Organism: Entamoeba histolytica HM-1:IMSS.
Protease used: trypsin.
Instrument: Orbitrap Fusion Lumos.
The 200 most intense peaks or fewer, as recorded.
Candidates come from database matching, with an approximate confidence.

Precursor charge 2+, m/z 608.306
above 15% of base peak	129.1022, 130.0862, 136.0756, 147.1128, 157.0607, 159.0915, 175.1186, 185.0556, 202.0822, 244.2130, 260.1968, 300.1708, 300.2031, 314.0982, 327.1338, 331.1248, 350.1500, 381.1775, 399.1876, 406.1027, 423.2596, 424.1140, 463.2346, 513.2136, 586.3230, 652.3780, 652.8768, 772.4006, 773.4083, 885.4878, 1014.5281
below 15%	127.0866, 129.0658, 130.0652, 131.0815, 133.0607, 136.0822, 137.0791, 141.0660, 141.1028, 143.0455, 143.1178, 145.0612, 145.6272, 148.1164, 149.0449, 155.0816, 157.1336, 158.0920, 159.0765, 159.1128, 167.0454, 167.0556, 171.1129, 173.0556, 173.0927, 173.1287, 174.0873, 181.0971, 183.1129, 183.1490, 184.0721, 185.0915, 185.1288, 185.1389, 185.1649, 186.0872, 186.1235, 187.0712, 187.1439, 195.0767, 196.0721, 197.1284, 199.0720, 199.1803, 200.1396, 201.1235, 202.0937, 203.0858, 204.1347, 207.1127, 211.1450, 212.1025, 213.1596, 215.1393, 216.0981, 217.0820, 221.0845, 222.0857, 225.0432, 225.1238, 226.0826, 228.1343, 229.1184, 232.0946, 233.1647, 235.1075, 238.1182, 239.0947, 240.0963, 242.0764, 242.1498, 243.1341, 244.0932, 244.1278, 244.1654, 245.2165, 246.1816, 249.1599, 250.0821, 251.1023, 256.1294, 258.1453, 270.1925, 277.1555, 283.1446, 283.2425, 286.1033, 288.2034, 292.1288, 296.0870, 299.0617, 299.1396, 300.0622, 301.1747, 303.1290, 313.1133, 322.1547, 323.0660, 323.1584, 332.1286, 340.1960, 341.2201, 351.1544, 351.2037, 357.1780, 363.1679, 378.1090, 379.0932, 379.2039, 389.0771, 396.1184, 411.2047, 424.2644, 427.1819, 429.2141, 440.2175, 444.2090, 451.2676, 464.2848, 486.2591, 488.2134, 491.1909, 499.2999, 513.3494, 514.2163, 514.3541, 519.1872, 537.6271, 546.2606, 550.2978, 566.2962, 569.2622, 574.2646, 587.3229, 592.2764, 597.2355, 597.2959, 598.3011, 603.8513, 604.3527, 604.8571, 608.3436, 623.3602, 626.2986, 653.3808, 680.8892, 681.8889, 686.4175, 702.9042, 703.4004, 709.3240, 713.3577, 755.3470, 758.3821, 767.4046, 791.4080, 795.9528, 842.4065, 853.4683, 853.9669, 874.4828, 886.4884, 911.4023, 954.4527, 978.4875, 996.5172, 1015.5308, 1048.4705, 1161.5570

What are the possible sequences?
SNELWYYIK
Estimated confidence: 99%

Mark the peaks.
y1-H2O (129.1022) | y1-NH3 (130.0862) | Y immonium (136.0756) | Y immonium isotope (137.0791) | y1 (147.1128) | y1 isotope (148.1164) | W immonium (159.0915) | a2 (174.0873) | b2-H2O (184.0721) | b2-NH3 (185.0556) | b2 (202.0822) | b2 isotope (203.0858) | internal-EL-CO (215.1393) | internal-NE-CO (216.0981) | internal-EL-H2O (225.1238) | internal-NE-H2O (226.0826) | internal-EL (243.1341) | internal-NE (244.0932) | internal-YI-CO (249.1599) | y2 (260.1968) | internal-YI (277.1555) | internal-YY-CO (299.1396) | internal-LW (300.1708) | internal-LW isotope (301.1747) | a3 (303.1290) | b3-H2O (313.1133) | b3-NH3 (314.0982) | internal-WY-CO (322.1547) | internal-WY-CO isotope (323.1584) | internal-YY (327.1338) | b3 (331.1248) | b3 isotope (332.1286) | internal-WY (350.1500) | internal-WY isotope (351.1544) | internal-NEL (357.1780) | internal-ELW-H2O (411.2047) | y3 (423.2596) | y3 isotope (424.2644) | b4-NH3 (427.1819) | internal-ELW (429.2141) | internal-YYI (440.2175) | b4 (444.2090) | internal-LWY (463.2346) | internal-WYY (513.2136) | internal-WYY isotope (514.2163) | y4 (586.3230) | y4 isotope (587.3229) | internal-ELWY (592.2764) | internal-LWYY (626.2986) | y5 (772.4006) | y5 isotope (773.4083) | y6 (885.4878) | y6 isotope (886.4884) | y7-H2O (996.5172) | y7 (1014.5281) | y7 isotope (1015.5308)

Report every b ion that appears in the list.
b2, b3 and b4.